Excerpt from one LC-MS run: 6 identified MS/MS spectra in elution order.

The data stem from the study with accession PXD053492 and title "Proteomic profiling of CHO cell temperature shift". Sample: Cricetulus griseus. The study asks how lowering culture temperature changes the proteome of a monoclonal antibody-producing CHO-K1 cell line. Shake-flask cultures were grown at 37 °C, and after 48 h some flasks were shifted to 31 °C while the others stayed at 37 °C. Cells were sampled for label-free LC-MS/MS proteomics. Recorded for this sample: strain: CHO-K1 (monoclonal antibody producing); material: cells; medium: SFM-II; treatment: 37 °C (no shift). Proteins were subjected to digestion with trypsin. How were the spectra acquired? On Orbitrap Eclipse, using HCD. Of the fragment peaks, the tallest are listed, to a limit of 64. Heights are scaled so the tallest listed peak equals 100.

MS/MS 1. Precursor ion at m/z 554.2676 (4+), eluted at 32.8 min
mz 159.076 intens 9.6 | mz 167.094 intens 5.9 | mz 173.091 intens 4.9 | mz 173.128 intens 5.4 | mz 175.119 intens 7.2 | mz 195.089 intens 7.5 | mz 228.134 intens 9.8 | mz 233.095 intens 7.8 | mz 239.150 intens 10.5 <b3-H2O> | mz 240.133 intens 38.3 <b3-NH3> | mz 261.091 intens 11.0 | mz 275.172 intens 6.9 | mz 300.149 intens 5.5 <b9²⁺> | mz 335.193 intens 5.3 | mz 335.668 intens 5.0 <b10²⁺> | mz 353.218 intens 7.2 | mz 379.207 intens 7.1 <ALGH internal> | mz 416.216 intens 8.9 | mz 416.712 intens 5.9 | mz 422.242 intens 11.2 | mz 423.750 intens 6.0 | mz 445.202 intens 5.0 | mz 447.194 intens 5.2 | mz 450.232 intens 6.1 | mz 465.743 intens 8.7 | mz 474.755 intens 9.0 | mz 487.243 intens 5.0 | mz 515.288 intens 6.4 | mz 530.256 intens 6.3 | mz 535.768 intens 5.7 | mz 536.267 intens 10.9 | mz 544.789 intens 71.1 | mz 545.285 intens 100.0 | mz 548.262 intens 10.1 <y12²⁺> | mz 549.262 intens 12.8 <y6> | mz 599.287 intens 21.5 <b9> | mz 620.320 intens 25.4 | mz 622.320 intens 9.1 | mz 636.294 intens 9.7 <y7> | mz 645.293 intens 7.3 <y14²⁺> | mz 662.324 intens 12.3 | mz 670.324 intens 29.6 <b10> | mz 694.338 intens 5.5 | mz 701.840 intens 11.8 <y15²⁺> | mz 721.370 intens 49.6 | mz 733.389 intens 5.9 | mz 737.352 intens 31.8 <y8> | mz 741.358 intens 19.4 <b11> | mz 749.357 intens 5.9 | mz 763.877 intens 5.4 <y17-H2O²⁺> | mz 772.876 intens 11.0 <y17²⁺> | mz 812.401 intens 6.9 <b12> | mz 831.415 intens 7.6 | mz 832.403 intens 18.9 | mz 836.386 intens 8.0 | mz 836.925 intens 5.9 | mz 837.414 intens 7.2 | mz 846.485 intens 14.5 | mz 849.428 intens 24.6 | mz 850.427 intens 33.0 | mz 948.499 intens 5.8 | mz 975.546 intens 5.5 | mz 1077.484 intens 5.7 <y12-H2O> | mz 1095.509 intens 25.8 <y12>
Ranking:
  KAGGGGGGGAAALGHPGFGTSGGSSNK (confidence 90%)
Mods: none
Cleavages seen: 9 of 26
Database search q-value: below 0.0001
Looks chimeric with: GTVQTGLDTSK [z=2] - b2 159.08 | y3 335.19 | y7 721.37 | y8 849.43 | y9 948.50

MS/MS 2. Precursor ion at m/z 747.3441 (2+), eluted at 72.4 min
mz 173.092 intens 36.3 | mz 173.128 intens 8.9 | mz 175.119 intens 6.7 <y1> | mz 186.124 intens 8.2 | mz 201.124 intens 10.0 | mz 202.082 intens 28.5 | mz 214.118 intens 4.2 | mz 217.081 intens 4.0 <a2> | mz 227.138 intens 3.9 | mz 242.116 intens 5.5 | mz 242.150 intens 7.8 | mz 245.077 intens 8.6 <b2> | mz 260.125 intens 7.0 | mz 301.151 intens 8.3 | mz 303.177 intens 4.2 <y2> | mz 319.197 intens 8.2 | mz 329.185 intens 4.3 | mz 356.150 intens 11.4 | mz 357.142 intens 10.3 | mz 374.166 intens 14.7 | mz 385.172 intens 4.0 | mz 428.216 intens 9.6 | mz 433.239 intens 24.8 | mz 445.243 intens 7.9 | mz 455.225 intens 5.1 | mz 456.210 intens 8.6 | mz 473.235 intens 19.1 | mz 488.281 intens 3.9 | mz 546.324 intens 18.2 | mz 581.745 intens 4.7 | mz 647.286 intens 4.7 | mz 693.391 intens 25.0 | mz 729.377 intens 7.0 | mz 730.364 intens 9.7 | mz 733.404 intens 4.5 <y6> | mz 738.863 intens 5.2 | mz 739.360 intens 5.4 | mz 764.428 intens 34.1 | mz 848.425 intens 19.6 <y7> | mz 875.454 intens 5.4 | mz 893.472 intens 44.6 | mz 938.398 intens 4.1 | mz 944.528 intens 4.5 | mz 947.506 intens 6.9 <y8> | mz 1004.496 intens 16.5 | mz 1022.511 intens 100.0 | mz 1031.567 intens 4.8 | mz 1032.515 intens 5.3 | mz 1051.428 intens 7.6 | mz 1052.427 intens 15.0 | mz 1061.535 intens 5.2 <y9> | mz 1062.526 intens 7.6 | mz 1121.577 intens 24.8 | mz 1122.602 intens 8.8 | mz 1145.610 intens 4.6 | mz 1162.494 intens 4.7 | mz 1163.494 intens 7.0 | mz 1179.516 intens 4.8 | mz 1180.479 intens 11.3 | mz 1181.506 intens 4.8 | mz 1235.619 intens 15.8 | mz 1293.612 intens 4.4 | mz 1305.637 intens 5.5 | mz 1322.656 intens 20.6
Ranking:
  DESTNVDMSLVQR (confidence 90%)
Mods: none
Cleavages seen: 7 of 12
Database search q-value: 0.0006
Protein's organism: Cricetulus griseus
Looks chimeric with: TASNVEEAFINTAK [z=2] - b2 173.09 | b3 260.13 | y3 319.20 | b4 374.17 | y4 433.24 | b5 473.24 | y5 546.32 | y6 693.39 | y7 764.43 | y8 893.47 | y9 1022.51 | y11 1235.62 | y12 1322.66

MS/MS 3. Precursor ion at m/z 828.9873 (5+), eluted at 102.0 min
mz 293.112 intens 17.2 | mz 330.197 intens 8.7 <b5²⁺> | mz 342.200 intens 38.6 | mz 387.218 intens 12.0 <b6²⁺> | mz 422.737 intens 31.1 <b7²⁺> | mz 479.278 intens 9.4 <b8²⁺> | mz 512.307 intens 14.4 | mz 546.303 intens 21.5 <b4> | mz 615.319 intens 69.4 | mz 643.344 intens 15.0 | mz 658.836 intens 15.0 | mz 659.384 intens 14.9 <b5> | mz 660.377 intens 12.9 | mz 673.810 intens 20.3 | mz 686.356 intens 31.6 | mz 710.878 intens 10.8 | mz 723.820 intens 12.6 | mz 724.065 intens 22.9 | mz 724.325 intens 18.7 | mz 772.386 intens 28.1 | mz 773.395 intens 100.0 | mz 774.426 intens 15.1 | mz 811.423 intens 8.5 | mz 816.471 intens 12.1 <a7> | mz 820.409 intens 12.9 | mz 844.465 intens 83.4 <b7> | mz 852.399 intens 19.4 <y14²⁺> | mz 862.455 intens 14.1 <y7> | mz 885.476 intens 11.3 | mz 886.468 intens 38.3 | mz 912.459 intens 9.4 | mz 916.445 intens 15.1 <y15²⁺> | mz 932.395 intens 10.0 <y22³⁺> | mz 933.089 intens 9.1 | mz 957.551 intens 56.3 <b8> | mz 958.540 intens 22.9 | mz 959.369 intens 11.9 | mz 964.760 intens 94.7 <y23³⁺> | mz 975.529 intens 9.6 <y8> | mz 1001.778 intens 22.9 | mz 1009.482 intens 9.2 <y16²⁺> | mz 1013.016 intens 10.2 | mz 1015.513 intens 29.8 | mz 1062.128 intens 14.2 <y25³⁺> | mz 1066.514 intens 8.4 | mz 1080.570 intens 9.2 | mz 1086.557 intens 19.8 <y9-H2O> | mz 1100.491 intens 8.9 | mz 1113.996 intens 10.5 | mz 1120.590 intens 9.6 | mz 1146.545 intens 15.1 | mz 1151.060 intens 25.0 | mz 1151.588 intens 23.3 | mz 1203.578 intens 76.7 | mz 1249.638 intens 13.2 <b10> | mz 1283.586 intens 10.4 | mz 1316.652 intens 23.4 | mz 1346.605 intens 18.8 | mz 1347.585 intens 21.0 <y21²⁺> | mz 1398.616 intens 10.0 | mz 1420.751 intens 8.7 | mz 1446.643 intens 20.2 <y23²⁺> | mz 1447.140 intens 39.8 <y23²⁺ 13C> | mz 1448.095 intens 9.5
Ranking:
  RFEIINAIYEPTEEEC(+57.02)EWKPDEEEEISEELKEK (confidence 90%)
Mods: carbamidomethylation on C16
Cleavages seen: 13 of 32
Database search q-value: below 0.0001

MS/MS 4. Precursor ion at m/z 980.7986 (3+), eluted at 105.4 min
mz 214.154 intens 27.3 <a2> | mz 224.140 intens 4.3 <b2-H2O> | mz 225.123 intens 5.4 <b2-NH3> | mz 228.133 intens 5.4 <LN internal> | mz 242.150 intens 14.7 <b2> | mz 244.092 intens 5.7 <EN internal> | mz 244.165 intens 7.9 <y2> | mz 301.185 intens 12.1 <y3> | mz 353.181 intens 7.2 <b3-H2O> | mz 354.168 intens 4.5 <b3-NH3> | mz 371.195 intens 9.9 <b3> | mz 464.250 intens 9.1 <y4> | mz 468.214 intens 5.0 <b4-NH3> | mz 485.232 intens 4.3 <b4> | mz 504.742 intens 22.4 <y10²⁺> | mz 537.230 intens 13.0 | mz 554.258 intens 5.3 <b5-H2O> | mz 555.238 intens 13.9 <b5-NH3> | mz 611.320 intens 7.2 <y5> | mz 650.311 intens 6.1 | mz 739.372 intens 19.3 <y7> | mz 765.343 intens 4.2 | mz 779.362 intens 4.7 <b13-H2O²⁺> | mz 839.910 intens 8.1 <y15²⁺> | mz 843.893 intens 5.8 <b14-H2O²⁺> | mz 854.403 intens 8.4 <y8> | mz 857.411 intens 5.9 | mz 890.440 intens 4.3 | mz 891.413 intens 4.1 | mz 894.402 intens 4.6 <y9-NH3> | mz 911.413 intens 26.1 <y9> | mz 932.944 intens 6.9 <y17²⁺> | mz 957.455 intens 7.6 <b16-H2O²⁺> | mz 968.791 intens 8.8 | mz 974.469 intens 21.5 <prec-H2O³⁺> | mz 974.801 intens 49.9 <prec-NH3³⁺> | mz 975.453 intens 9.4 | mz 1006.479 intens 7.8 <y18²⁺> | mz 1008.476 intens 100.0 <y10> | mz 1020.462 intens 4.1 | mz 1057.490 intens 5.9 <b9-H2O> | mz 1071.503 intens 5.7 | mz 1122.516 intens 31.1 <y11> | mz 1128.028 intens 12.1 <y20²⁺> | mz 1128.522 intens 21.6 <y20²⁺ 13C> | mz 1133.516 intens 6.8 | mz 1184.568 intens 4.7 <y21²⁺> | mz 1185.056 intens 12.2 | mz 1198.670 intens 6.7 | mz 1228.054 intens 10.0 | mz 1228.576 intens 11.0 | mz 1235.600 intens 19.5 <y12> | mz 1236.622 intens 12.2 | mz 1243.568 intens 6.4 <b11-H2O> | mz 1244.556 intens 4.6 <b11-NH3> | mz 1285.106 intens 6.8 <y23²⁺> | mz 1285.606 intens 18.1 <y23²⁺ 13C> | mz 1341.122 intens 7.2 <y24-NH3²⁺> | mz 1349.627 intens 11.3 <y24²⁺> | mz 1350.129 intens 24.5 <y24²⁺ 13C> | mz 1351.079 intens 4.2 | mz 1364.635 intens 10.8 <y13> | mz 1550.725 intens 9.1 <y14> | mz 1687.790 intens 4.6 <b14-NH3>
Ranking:
  QLENSLNEFGEKWELNPGDGAFYGPK at M+1 (confidence 90%)
Mods: none
Cleavages seen: 20 of 25

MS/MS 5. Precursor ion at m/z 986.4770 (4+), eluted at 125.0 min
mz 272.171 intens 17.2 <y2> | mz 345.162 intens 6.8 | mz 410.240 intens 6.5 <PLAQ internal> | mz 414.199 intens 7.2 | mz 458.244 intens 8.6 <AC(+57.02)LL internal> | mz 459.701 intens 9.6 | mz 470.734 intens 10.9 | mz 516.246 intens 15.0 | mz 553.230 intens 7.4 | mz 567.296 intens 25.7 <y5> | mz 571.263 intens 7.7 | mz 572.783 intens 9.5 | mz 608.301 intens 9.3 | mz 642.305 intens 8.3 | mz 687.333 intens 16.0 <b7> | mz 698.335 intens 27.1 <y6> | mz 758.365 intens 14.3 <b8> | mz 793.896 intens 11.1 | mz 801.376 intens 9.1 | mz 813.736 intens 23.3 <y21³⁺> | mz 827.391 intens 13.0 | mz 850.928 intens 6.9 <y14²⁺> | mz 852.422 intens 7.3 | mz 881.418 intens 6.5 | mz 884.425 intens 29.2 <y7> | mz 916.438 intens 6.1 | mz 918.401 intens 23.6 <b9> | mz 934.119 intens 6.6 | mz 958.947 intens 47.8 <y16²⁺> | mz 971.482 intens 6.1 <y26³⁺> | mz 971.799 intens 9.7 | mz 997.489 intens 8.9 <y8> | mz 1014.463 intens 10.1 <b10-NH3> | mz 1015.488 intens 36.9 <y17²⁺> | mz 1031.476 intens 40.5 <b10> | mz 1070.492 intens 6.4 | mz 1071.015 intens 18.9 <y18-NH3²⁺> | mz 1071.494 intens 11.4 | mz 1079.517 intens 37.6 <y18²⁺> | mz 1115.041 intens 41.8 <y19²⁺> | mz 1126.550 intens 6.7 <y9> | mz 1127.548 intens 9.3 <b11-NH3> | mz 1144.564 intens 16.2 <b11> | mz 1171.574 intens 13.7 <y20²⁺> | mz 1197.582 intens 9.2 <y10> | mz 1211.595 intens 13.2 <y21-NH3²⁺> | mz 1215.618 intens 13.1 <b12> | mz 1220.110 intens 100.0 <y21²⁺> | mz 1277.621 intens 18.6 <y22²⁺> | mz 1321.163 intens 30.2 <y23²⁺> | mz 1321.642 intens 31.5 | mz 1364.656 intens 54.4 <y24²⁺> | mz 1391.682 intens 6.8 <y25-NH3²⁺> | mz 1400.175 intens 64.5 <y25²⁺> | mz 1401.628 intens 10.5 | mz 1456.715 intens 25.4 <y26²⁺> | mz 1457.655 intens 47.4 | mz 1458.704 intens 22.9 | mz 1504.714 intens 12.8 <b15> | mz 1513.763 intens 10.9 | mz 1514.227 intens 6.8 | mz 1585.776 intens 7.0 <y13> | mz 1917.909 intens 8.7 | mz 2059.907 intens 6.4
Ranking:
  IGSNSEVAC(+57.02)LLASSDPLAQISEDKPYAELWMGTHPR (confidence 99%)
Mods: carbamidomethylation on C9
Cleavages seen: 23 of 35
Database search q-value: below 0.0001
Protein's organism: Cricetulus griseus

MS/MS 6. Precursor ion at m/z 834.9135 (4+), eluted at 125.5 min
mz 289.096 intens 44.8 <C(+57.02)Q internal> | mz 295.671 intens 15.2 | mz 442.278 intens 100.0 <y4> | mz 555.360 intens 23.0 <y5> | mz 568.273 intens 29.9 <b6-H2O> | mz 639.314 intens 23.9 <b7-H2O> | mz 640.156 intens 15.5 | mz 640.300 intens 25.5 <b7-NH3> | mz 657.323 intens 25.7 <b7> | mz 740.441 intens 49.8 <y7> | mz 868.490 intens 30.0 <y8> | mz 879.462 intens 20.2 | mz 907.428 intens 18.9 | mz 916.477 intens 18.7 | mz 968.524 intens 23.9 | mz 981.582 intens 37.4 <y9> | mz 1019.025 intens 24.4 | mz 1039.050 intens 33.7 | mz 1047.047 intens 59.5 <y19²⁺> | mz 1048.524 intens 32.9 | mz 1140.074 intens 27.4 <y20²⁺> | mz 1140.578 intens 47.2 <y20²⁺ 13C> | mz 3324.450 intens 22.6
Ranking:
  ETGANLAIC(+57.02)QWGFDDEANHLLLQNALPAVR (confidence 90%)
Mods: carbamidomethylation on C9
Cleavages seen: 8 of 29
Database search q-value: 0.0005
Protein's organism: Cricetulus griseus